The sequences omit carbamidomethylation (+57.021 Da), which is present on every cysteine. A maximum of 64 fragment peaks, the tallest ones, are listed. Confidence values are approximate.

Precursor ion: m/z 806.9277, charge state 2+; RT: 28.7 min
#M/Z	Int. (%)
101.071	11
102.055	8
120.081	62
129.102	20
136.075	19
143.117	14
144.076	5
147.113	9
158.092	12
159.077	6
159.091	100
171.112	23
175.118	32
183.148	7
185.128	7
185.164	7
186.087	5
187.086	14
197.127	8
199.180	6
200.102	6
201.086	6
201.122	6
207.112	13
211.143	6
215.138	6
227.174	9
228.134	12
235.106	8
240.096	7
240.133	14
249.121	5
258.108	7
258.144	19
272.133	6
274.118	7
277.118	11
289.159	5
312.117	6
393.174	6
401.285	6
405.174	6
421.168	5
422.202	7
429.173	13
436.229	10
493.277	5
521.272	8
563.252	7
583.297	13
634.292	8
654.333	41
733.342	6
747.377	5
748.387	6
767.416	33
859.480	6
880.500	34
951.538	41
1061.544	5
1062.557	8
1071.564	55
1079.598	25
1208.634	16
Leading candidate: IGSFEQALIAFFNR - 99%
Formula: C76H113N19O20
Precursor error: -0.0 ppm
Explained intensity: 57%
Fragment ions: y1 (175.118); y2 (289.159); y3 (436.229); y4 (583.297); y5 (654.333); y6 (767.416); y7 (880.500); y8 (951.538); y9 (1079.598); y10 (1208.634); b2 (171.112); b3 (258.144); b7 (733.342); y1-NH3 (158.092); y2-NH3 (272.133); b3-H2O (240.133); a2 (143.117); AL internal (185.128); LI-CO internal (199.180); QA internal (200.102); SF-CO internal (207.112); LI internal (227.174); SF internal (235.106); EQ-H2O internal (240.096); FE-CO internal (249.121); EQ internal (258.108); FE internal (277.118); FEQ internal (405.174); GSFE internal (421.168); imm Q (101.071); imm E (102.055); imm F (120.081)

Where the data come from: The peptides come from proteins digested with trypsin. Instrument used: Q Exactive HF. Fragmentation used: HCD.